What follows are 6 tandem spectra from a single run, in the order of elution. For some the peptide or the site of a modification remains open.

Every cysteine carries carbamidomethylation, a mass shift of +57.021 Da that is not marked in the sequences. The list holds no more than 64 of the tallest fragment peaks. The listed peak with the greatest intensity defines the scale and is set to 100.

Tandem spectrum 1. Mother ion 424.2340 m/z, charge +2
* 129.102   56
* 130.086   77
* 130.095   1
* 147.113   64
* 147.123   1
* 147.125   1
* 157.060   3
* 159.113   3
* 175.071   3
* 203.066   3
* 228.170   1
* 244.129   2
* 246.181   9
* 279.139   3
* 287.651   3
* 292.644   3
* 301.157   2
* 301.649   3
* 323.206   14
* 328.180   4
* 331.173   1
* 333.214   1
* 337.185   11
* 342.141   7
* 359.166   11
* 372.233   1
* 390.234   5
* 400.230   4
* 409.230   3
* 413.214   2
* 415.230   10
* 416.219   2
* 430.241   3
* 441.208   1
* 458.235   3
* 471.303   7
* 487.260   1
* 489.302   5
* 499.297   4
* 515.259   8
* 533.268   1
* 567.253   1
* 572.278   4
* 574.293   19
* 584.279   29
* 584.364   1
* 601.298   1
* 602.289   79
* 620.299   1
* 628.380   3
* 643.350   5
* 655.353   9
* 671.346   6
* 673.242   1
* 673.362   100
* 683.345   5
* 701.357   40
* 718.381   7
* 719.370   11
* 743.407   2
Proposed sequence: SDRVGSVK
How sure: high, 99%
Modified residues: none
Molecular formula: C34H62N12O13
Termini: one end was not made by the enzyme
Fragment assignments:
* 129.102   56 = y1-H2O
* 130.086   77 = y1-NH3
* 130.095   1 = ?
* 147.113   64 = y1
* 147.123   1 = ?
* 147.125   1 = ?
* 157.060   3 = ?
* 159.113   3 = ?
* 175.071   3 = a2
* 203.066   3 = b2
* 228.170   1 = y2-H2O
* 244.129   2 = internal-VGS
* 246.181   9 = y2
* 279.139   3 = ?
* 287.651   3 = ?
* 292.644   3 = b6-H2O 2+
* 301.157   2 = ?
* 301.649   3 = b6 2+
* 323.206   14 = y6 2+
* 328.180   4 = ?
* 331.173   1 = a3
* 333.214   1 = y3
* 337.185   11 = ?
* 342.141   7 = b3-NH3
* 359.166   11 = b3
* 372.233   1 = ?
* 390.234   5 = y4
* 400.230   4 = internal-RVGS
* 409.230   3 = ?
* 413.214   2 = ?
* 415.230   10 = parent-H2O 2+
* 416.219   2 = ?
* 430.241   3 = a4
* 441.208   1 = b4-NH3
* 458.235   3 = b4
* 471.303   7 = ?
* 487.260   1 = a5
* 489.302   5 = y5
* 499.297   4 = ?
* 515.259   8 = b5
* 533.268   1 = ?
* 567.253   1 = ?
* 572.278   4 = ?
* 574.293   19 = a6
* 584.279   29 = b6-H2O
* 584.364   1 = ?
* 601.298   1 = ?
* 602.289   79 = b6
* 620.299   1 = ?
* 628.380   3 = y6-NH3
* 643.350   5 = ?
* 655.353   9 = ?
* 671.346   6 = ?
* 673.242   1 = ?
* 673.362   100 = a7
* 683.345   5 = b7-H2O
* 701.357   40 = b7
* 718.381   7 = ?
* 719.370   11 = ?
* 743.407   2 = y7-NH3

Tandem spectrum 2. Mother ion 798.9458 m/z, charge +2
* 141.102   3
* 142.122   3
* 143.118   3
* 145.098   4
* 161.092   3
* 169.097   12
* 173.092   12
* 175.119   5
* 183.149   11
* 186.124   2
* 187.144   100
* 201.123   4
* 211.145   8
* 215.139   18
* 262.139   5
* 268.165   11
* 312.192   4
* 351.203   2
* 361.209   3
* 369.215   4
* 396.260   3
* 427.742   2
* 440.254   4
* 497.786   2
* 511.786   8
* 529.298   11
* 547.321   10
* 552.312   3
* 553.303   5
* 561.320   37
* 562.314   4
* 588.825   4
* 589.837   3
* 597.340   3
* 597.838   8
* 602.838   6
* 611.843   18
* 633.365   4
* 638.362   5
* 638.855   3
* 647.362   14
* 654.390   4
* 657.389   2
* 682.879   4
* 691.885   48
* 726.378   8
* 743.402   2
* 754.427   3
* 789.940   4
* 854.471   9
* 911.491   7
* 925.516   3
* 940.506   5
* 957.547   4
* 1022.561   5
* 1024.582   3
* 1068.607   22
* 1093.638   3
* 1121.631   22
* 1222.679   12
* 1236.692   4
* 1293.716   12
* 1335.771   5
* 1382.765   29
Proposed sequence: TIPITREEKPAVTAA
How sure: high, 99%
Modified residues: none
Molecular formula: C70H121N19O23
Termini: one end was not made by the enzyme
Fragment assignments:
* 141.102   3 = internal-PA-CO
* 142.122   3 = ?
* 143.118   3 = ?
* 145.098   4 = internal-TA-CO
* 161.092   3 = y2
* 169.097   12 = internal-PA
* 173.092   12 = internal-TA
* 175.119   5 = ?
* 183.149   11 = internal-IP-CO
* 186.124   2 = ?
* 187.144   100 = a2
* 201.123   4 = internal-VT
* 211.145   8 = internal-IP
* 215.139   18 = b2
* 262.139   5 = y3
* 268.165   11 = internal-PAV
* 312.192   4 = b3
* 351.203   2 = ?
* 361.209   3 = y4
* 369.215   4 = internal-PAVT
* 396.260   3 = internal-KPAV
* 427.742   2 = ?
* 440.254   4 = internal-PAVTA
* 497.786   2 = ?
* 511.786   8 = ?
* 529.298   11 = y6
* 547.321   10 = ?
* 552.312   3 = ?
* 553.303   5 = ?
* 561.320   37 = ?
* 562.314   4 = ?
* 588.825   4 = ?
* 589.837   3 = ?
* 597.340   3 = ?
* 597.838   8 = ?
* 602.838   6 = ?
* 611.843   18 = ?
* 633.365   4 = ?
* 638.362   5 = ?
* 638.855   3 = ?
* 647.362   14 = ?
* 654.390   4 = ?
* 657.389   2 = y7
* 682.879   4 = y13-H2O 2+
* 691.885   48 = y13 2+
* 726.378   8 = internal-PITREE
* 743.402   2 = ?
* 754.427   3 = b14 2+
* 789.940   4 = parent-H2O 2+
* 854.471   9 = ?
* 911.491   7 = ?
* 925.516   3 = ?
* 940.506   5 = b8
* 957.547   4 = ?
* 1022.561   5 = ?
* 1024.582   3 = ?
* 1068.607   22 = b9
* 1093.638   3 = ?
* 1121.631   22 = ?
* 1222.679   12 = ?
* 1236.692   4 = b11
* 1293.716   12 = ?
* 1335.771   5 = b12
* 1382.765   29 = y13

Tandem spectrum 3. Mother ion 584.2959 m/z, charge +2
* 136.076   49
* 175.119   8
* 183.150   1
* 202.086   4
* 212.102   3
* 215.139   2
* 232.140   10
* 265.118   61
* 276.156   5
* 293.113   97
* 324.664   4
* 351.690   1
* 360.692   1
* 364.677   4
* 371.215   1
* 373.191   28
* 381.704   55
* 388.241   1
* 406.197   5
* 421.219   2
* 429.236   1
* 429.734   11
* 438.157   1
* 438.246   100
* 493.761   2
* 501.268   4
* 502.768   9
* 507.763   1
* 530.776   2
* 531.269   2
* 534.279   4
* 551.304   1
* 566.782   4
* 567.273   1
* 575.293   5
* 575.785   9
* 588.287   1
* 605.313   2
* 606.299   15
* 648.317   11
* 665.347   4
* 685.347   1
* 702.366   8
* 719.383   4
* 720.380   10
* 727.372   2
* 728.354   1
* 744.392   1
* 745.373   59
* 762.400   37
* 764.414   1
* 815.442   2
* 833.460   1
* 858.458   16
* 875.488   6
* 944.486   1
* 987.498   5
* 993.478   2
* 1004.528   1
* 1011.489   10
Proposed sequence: YELPNYRGR
How sure: high, 99%
Modified residues: none
Molecular formula: C52H78N16O15
Termini: one end was not made by the enzyme
Fragment assignments:
* 136.076   49 = immonium Y
* 175.119   8 = y1
* 183.150   1 = ?
* 202.086   4 = ?
* 212.102   3 = internal-PN
* 215.139   2 = ?
* 232.140   10 = y2
* 265.118   61 = a2
* 276.156   5 = y4 2+
* 293.113   97 = b2
* 324.664   4 = y5-NH3 2+
* 351.690   1 = ?
* 360.692   1 = ?
* 364.677   4 = ?
* 371.215   1 = y3-NH3
* 373.191   28 = y6-NH3 2+
* 381.704   55 = y6 2+
* 388.241   1 = y3
* 406.197   5 = b3
* 421.219   2 = ?
* 429.236   1 = ?
* 429.734   11 = y7-NH3 2+
* 438.157   1 = ?
* 438.246   100 = y7 2+
* 493.761   2 = y8-H2O 2+
* 501.268   4 = ?
* 502.768   9 = y8 2+
* 507.763   1 = ?
* 530.776   2 = ?
* 531.269   2 = internal-PNYR
* 534.279   4 = y4-NH3
* 551.304   1 = y4
* 566.782   4 = ?
* 567.273   1 = ?
* 575.293   5 = parent-H2O 2+
* 575.785   9 = parent-NH3 2+
* 588.287   1 = internal-PNYRG
* 605.313   2 = ?
* 606.299   15 = ?
* 648.317   11 = y5-NH3
* 665.347   4 = y5
* 685.347   1 = ?
* 702.366   8 = ?
* 719.383   4 = ?
* 720.380   10 = ?
* 727.372   2 = ?
* 728.354   1 = ?
* 744.392   1 = ?
* 745.373   59 = y6-NH3
* 762.400   37 = y6
* 764.414   1 = ?
* 815.442   2 = ?
* 833.460   1 = ?
* 858.458   16 = y7-NH3
* 875.488   6 = y7
* 944.486   1 = ?
* 987.498   5 = y8-NH3
* 993.478   2 = b8
* 1004.528   1 = y8
* 1011.489   10 = ?

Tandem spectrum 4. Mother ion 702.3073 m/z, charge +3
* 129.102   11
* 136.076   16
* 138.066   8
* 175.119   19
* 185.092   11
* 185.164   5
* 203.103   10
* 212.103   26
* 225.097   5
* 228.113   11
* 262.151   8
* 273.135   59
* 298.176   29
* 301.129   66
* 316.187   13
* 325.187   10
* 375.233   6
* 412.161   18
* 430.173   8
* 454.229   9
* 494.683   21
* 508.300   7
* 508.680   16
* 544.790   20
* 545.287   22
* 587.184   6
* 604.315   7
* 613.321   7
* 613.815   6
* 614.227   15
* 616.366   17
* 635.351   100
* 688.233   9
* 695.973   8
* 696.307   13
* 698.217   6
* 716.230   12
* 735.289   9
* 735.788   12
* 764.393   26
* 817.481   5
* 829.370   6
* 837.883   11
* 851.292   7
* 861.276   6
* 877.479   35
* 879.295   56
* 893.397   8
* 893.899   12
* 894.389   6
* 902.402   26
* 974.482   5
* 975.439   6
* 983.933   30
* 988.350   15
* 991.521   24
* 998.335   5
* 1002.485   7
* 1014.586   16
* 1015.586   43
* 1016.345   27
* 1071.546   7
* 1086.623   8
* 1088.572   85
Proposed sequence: HYECSSDHPNLQ[+0.9840]PYLSR with an M+1 precursor
How sure: fairly high, 90%
Modified residues: deamidation on Q12
Molecular formula: C90H130N26O31S
Fragment assignments:
* 129.102   11 = ?
* 136.076   16 = immonium Y
* 138.066   8 = ?
* 175.119   19 = y1
* 185.092   11 = ?
* 185.164   5 = ?
* 203.103   10 = ?
* 212.103   26 = internal-PN
* 225.097   5 = ?
* 228.113   11 = ?
* 262.151   8 = y2
* 273.135   59 = a2
* 298.176   29 = ?
* 301.129   66 = b2
* 316.187   13 = ?
* 325.187   10 = internal-PNL
* 375.233   6 = y3
* 412.161   18 = b3-H2O
* 430.173   8 = b3
* 454.229   9 = internal-PNLQ[+0.9840]
* 494.683   21 = ?
* 508.300   7 = ?
* 508.680   16 = b8 2+
* 544.790   20 = y9 2+
* 545.287   22 = y9 2+ isotope
* 587.184   6 = ?
* 604.315   7 = y10-H2O 2+
* 613.321   7 = y10 2+
* 613.815   6 = ?
* 614.227   15 = b10 2+
* 616.366   17 = ?
* 635.351   100 = y5
* 688.233   9 = ?
* 695.973   8 = parent-H2O 3+
* 696.307   13 = parent-NH3 3+
* 698.217   6 = ?
* 716.230   12 = ?
* 735.289   9 = b12 2+
* 735.788   12 = b12 2+ isotope
* 764.393   26 = y6
* 817.481   5 = ?
* 829.370   6 = y14-NH3 2+
* 837.883   11 = y14 2+
* 851.292   7 = ?
* 861.276   6 = b7-H2O
* 877.479   35 = y7
* 879.295   56 = b7
* 893.397   8 = y15-H2O 2+
* 893.899   12 = y15-H2O 2+ isotope
* 894.389   6 = ?
* 902.402   26 = y15 2+
* 974.482   5 = ?
* 975.439   6 = ?
* 983.933   30 = y16 2+
* 988.350   15 = ?
* 991.521   24 = y8
* 998.335   5 = b8-H2O
* 1002.485   7 = ?
* 1014.586   16 = ?
* 1015.586   43 = ?
* 1016.345   27 = b8
* 1071.546   7 = y9-NH3
* 1086.623   8 = ?
* 1088.572   85 = y9

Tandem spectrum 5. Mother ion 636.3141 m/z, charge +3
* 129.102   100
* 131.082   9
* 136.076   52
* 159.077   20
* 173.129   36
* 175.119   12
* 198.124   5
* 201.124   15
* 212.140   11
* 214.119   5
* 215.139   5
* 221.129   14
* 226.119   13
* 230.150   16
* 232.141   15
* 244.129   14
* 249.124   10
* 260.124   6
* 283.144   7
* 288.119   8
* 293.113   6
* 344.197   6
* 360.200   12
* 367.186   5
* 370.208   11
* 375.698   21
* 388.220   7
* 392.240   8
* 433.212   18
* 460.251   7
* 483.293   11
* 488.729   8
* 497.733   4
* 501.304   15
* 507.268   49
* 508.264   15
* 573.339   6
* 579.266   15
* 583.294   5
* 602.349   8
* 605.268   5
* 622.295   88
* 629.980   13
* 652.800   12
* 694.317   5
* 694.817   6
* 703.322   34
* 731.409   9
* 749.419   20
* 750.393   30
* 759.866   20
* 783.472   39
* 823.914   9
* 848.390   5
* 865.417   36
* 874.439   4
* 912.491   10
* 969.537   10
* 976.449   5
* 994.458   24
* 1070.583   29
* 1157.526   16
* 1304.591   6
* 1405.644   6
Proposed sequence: TGTKITFYEDKN[+0.9840]FQGR with an M+1 precursor
How sure: fairly high, 90%
Modified residues: deamidation on N12
Molecular formula: C85H128N22O28
Fragment assignments:
* 129.102   100 = ?
* 131.082   9 = a2
* 136.076   52 = immonium Y
* 159.077   20 = b2
* 173.129   36 = ?
* 175.119   12 = y1
* 198.124   5 = ?
* 201.124   15 = ?
* 212.140   11 = internal-TK-H2O
* 214.119   5 = ?
* 215.139   5 = internal-IT
* 221.129   14 = internal-TF-CO
* 226.119   13 = ?
* 230.150   16 = internal-TK
* 232.141   15 = y2
* 244.129   14 = internal-DK
* 249.124   10 = internal-TF
* 260.124   6 = b3
* 283.144   7 = ?
* 288.119   8 = ?
* 293.113   6 = internal-YE
* 344.197   6 = ?
* 360.200   12 = y3
* 367.186   5 = y6-NH3 2+
* 370.208   11 = b4-H2O
* 375.698   21 = y6 2+
* 388.220   7 = b4
* 392.240   8 = ?
* 433.212   18 = y7 2+
* 460.251   7 = ?
* 483.293   11 = b5-H2O
* 488.729   8 = y8-H2O 2+
* 497.733   4 = y8 2+
* 501.304   15 = b5
* 507.268   49 = y4
* 508.264   15 = ?
* 573.339   6 = ?
* 579.266   15 = y9 2+
* 583.294   5 = y14 3+
* 602.349   8 = b6
* 605.268   5 = y5-NH3
* 622.295   88 = y5
* 629.980   13 = parent-H2O 3+
* 652.800   12 = y10 2+
* 694.317   5 = y11-H2O 2+
* 694.817   6 = y11-NH3 2+
* 703.322   34 = y11 2+
* 731.409   9 = b7-H2O
* 749.419   20 = b7
* 750.393   30 = y6
* 759.866   20 = y12 2+
* 783.472   39 = ?
* 823.914   9 = y13 2+
* 848.390   5 = y7-NH3
* 865.417   36 = y7
* 874.439   4 = y14 2+
* 912.491   10 = b8
* 969.537   10 = ?
* 976.449   5 = y8-H2O
* 994.458   24 = y8
* 1070.583   29 = ?
* 1157.526   16 = y9
* 1304.591   6 = y10
* 1405.644   6 = y11

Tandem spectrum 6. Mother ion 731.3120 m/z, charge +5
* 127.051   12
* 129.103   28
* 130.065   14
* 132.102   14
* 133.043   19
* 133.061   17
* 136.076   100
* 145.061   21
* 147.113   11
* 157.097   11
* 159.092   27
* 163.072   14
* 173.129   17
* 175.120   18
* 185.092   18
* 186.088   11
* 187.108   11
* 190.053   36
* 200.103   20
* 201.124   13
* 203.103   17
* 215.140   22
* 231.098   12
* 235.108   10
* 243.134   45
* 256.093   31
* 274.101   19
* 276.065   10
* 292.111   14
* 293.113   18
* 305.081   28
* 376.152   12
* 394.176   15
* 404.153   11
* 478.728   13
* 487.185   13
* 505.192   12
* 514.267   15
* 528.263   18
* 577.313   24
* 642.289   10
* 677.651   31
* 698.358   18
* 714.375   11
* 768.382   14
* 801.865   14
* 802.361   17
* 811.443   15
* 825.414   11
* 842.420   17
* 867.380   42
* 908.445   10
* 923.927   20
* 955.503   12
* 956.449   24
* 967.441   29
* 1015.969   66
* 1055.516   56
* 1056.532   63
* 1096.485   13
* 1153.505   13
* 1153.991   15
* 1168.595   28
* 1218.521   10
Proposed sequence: unassigned

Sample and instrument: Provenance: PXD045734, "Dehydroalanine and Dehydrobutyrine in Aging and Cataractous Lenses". Organism(s): Homo sapiens. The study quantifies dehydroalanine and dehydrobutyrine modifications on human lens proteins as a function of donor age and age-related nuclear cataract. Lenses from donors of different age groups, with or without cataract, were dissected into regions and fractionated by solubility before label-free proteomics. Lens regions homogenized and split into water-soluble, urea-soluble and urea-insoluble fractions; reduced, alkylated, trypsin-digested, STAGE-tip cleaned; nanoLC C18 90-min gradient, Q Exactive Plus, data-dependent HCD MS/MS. Conditions of this sample: material: lens fiber cells; extract: urea-insoluble fraction; lens region: outer nucleus. Proteolytic enzyme: trypsin. MS/MS fragmentation: HCD.